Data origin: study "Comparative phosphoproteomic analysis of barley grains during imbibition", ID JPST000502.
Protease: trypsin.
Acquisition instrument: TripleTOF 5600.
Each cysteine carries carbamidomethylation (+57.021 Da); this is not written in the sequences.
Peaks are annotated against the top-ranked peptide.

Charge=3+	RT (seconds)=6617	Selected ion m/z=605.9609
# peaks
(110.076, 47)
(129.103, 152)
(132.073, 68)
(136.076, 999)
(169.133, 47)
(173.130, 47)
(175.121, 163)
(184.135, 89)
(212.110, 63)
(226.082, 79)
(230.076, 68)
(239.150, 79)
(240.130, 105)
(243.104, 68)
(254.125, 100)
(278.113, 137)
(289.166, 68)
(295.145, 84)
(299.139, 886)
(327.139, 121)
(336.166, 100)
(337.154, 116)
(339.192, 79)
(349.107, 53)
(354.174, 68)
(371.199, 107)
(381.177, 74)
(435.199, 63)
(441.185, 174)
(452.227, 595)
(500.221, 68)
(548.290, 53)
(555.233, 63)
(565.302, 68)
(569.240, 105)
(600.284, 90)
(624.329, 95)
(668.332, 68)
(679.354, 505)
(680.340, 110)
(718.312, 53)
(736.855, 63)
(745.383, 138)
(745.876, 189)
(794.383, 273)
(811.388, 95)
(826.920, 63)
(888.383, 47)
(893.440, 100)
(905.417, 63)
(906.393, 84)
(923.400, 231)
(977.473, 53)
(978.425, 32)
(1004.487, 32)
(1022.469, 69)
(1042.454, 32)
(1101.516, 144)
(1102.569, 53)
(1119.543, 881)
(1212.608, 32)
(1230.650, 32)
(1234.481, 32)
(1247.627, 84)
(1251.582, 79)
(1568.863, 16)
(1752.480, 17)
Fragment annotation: 175.12 (y1); 289.17 (y2); 452.23 (y3); 565.30 (y4); 679.35 (y5); 1119.54 (y9); 1247.63 (y10); 624.33 (y10^2); 745.38 (y12^2); 826.92 (y13^2); 327.14 (b2); 441.19 (b3); 569.24 (b4); 794.38 (b6); 893.44 (b7); 1251.58 (b10); 435.20 (y3-NH3); 548.29 (y4-NH3); 905.42 (y7-H2O); 906.39 (y7-NH3); 1101.52 (y9-H2O); 736.86 (y12-NH3^2); 1004.49 (b8-H2O); 299.14 (a2); 600.28 (precursor-NH3^3); 278.11 (YN internal); 668.33 (PVEDNI internal); 136.08 (imm Y)
Interpretation: YYNQKPVEDNIYNR [99%]
Modifications: none
Theoretical neutral mass: 1814.8588 Da
Mass error: +1.2 ppm
Intensity explained: 68%
Bonds covered: 12 of 13
Precursor neutral mass: 1814.861 Da
Order not shown by the fragments: E8-D9